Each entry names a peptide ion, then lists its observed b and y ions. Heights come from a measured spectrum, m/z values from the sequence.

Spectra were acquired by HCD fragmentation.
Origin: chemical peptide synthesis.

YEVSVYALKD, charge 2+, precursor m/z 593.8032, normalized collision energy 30
262.140:23 (y2),
293.113:100 (b2),
375.224:10 (y3),
392.182:8 (b3),
446.261:10 (y4),
447.750:1 (y8++),
479.214:4 (b4),
578.282:1 (b5),
609.324:20 (y5),
708.393:9 (y6),
795.425:36 (y7),
894.493:51 (y8),
1023.536:9 (y9)

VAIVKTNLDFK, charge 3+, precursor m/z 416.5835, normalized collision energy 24
147.113:10 (y1),
171.113:28 (b2),
284.197:4 (b3),
294.181:55 (y2),
409.208:5 (y3),
433.243:28 (y7++),
482.777:44 (y8++),
522.292:1 (y4),
539.319:71 (y9++),
574.837:100 (y10++),
636.335:5 (y5),
737.383:33 (y6),
865.478:42 (y7),
964.546:16 (y8)

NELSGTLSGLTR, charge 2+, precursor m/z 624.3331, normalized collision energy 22
175.119:3 (y1),
244.093:100 (b2),
276.167:8 (y2),
357.177:74 (b3),
389.251:2 (y3),
444.209:28 (b4),
446.272:18 (y4),
501.230:3 (b5),
502.790:16 (y10++),
533.304:30 (y5),
567.312:4 (y11++),
602.278:6 (b6),
646.388:19 (y6),
715.362:4 (b7),
747.436:10 (y7),
802.394:3 (b8),
804.457:42 (y8),
891.489:86 (y9),
972.500:1 (b10),
1004.573:45 (y10)

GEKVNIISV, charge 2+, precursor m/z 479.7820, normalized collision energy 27
118.086:21 (y1),
187.071:3 (b2),
205.118:100 (y2),
315.166:2 (b3),
318.202:4 (y3),
321.184:3 (b6++),
377.727:2 (b7++),
414.235:6 (b4),
421.243:11 (b8++),
528.278:13 (b5),
641.362:83 (b6),
754.446:57 (b7),
772.493:4 (y7),
841.478:12 (b8)

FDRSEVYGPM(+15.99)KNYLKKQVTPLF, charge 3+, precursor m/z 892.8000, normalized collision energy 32
166.086:6 (y1),
279.170:28 (y2),
376.223:100 (y3),
419.204:7 (b3),
477.271:20 (y4),
526.246:5 (b9++),
635.278:25 (b5),
720.832:15 (b12++),
734.347:32 (b6),
802.364:11 (b13++),
897.410:48 (b7),
922.954:12 (b15++),
954.432:50 (b8),
960.588:7 (y8),
987.001:6 (b16++),
1073.672:7 (y9),
1100.565:12 (b18++),
1129.598:8 (y19++),
1151.089:29 (b19++),
1198.520:10 (b10),
1350.778:6 (y11)

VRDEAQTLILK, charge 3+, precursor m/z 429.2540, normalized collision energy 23
147.113:18 (y1),
187.144:4 (y3++),
243.686:6 (y4++),
250.627:11 (b4++),
256.177:3 (b2),
260.197:24 (y2),
286.145:29 (b5++),
294.210:9 (y5++),
350.175:21 (b6++),
358.239:7 (y6++),
371.204:5 (b3),
373.281:35 (y3),
400.698:12 (b7++),
457.241:3 (b8++),
486.365:34 (y4),
500.246:58 (b4),
513.783:2 (b9++),
571.283:65 (b5),
587.413:100 (y5),
593.843:3 (y10++),
699.342:20 (b6),
715.471:21 (y6),
800.390:10 (b7),
913.474:4 (b8),
1026.558:2 (b9)

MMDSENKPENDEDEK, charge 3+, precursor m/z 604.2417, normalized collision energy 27
147.113:3 (y1),
263.088:10 (b2),
276.155:9 (y2),
378.115:3 (b3),
488.199:3 (y8++),
520.225:3 (y4),
552.246:1 (y9++),
609.268:6 (y10++),
673.789:3 (y11++),
717.305:23 (y12++),
749.295:1 (y6),
774.818:100 (y13++),
840.339:55 (y14++),
975.390:20 (y8)

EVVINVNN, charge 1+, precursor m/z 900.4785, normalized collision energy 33
133.061:8 (y1),
229.118:90 (b2),
247.104:49 (y2),
328.187:100 (b3),
346.172:10 (y3),
441.271:12 (b4),
555.314:26 (b5),
654.382:19 (b6)

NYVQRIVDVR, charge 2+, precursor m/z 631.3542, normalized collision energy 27
175.119:3 (y1),
274.187:100 (y2),
278.114:1 (b2),
988.521:84 (b8),
1087.589:1 (b9)

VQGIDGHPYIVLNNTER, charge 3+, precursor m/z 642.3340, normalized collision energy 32
175.119:9 (y1),
228.134:35 (b2),
285.156:10 (b3),
304.162:2 (y2),
405.209:4 (y3),
484.235:1 (b9++),
519.252:6 (y4),
540.777:1 (b10++),
609.828:8 (y10++),
633.295:25 (y5),
678.357:4 (y11++),
706.868:7 (y12++),
707.347:6 (b7),
746.379:27 (y6),
764.381:9 (y13++),
820.923:3 (y14++),
845.448:25 (y7),
849.434:73 (y15++),
913.463:4 (y16++),
958.532:15 (y8),
967.463:1 (b9),
1080.547:2 (b10),
1121.595:8 (y9),
1179.616:2 (b11),
1218.648:100 (y10)

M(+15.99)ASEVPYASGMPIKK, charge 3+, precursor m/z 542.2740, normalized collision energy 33
147.113:40 (y1),
219.080:37 (b2),
275.208:27 (y2),
306.112:8 (b3),
380.723:24 (y7++),
435.154:27 (b4),
485.345:87 (y4),
534.223:82 (b5),
546.299:87 (y10++),
595.834:5 (y11++),
616.385:9 (y5),
631.276:36 (b6),
673.407:43 (y6),
760.439:100 (y7),
794.339:17 (b7),
831.476:93 (y8),
994.539:29 (y9),
1009.430:5 (b10),
1091.592:42 (y10)

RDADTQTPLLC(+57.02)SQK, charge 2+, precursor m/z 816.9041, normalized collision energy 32
147.113:25 (y1),
272.135:10 (b2),
275.171:17 (y2),
362.203:46 (y3),
394.680:9 (b7++),
443.207:8 (b8++),
458.199:82 (b4),
499.749:11 (b9++),
522.234:74 (y4),
556.291:8 (b10++),
559.247:9 (b5),
635.318:36 (y5),
687.306:27 (b6),
748.402:4 (y6),
788.353:100 (b7),
845.455:68 (y7),
946.503:17 (y8),
998.490:73 (b9),
1111.574:81 (b10),
1175.609:22 (y10),
1271.605:26 (b11),
1358.637:20 (b12),
1486.695:22 (b13)

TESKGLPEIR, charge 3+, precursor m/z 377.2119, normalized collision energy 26
175.119:10 (y1),
231.098:18 (b2),
257.653:79 (y4++),
288.203:40 (y2),
318.130:1 (b3),
406.753:8 (y7++),
417.246:30 (y3),
450.269:25 (y8++),
503.246:6 (b5),
514.298:100 (y4),
514.790:10 (y9++),
616.330:11 (b6),
627.382:5 (y5),
684.404:53 (y6),
812.499:1 (y7)